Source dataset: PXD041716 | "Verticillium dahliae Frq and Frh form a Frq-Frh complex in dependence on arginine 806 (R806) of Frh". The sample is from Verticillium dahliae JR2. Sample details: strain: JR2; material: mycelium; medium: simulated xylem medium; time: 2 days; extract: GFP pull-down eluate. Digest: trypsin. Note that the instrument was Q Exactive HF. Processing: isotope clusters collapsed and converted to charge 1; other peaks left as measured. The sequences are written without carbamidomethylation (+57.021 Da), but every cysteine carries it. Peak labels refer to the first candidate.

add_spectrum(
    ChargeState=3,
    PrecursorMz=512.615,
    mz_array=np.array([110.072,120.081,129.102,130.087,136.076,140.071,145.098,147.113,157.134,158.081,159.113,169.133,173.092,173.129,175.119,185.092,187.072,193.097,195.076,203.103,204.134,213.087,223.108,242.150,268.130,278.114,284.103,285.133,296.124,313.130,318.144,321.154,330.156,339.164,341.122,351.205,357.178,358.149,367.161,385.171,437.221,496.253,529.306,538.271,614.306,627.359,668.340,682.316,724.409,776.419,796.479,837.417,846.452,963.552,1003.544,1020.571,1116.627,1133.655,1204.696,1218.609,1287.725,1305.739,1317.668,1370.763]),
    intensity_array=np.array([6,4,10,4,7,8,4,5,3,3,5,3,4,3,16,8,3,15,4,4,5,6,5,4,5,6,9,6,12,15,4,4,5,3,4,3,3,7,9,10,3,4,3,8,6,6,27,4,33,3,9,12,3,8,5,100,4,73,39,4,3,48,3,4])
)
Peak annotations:
- H immonium, 110.072
- int. TA-CO, 145.098
- int. TA, 173.092
- y1, 175.119
- a2, 203.103
- b2-H2O, 213.087
- int. ALG, 242.150
- b4-H2O, 385.171
- y4, 538.271
- y6-NH3, 776.419
- y8, 963.552
- y9-NH3, 1003.544
- y9, 1020.571
- y10-NH3, 1116.627
- y10, 1133.655
- y11, 1204.696
- y12-H2O, 1287.725
- y12, 1305.739
What it could be:
1. ETTALGAVVRPHER (prob. 0.99)
Modifications: none
Monoisotopic mass: 1534.8216 Da
Backbone bonds with an ion: 7 of 13
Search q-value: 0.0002
Measured neutral mass: 1534.823 Da
Residues whose order the peaks leave open: E1-T2, A7-R10, P11-E13